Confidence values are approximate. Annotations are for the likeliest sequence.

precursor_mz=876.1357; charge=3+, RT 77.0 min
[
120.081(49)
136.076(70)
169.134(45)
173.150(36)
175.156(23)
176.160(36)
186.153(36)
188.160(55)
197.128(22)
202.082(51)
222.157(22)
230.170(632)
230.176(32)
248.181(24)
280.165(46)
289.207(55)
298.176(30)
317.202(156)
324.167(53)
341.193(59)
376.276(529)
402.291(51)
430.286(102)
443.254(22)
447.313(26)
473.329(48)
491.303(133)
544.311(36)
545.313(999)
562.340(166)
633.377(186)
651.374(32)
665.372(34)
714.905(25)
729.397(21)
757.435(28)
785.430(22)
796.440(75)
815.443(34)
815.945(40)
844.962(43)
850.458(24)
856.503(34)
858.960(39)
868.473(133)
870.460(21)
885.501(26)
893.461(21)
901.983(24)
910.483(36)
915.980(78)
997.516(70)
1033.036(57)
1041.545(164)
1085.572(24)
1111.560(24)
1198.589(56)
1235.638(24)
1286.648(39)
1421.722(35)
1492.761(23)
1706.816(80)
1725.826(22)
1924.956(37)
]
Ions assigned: 376.276 = y1, 491.303 = y2, 562.340 = y3, 633.377 = y4, 796.440 = y5, 910.483 = y6, 997.516 = y7, 1111.560 = y8, 1198.589 = y9, 1041.545 = y17++, 317.202 = b1, 430.286 = b2, 545.313 = b3, 729.397 = b5, 885.501 = b6, 443.254 = b6++, 665.372 = b10++, 714.905 = b11++, 815.443 = b13++, 858.960 = b14++, 915.980 = b15++, 1033.036 = b17++, 893.461 = y6-NH3, 868.473 = b6-NH3, 289.207 = a1, 402.291 = a2, 870.460 = precursor-NH3+++, 169.134 = int PV-CO, 197.128 = int PV, 202.082 = int SN, 280.165 = int PVT-H2O, 298.176 = int PVT, 341.193 = int PSR, 544.311 = int PVTFV, 120.081 = Imm-F, 136.076 = Imm-Y, 230.170 = tag ion, 815.945 = b13++ isotope
Hits: {"[TMT6plex]-SLDPSRPVTFVSNSNYAADK[TMT6plex]": 0.99}
PTMs: a TMT 6/10/11-plex tag on the N-terminus and a TMT 6/10/11-plex tag on K20 | Molecular formula: C110[13C]8H186N28[15N]2O37 | Calculated monoisotopic mass: 2625.3804 Da | Explained intensity: 83% | Bond coverage: 15 of 19 | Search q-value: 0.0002 | Taxon: Homo sapiens

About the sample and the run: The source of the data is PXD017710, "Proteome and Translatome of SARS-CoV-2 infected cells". Taxonomy: Homo sapiens. Human cells were infected with SARS-CoV-2 and their proteome and translatome were profiled at 2, 6, 10 and 24 hours after infection. Samples were multiplexed with TMT labelling, with a bridge channel of control sample, and the pooled multiplex was fractionated by high-pH reversed-phase chromatography. Experimental condition: run type: fraction series; material: cells; fraction: 5. The sample was digested using trypsin. How were the spectra acquired? On Q Exactive HF, using HCD.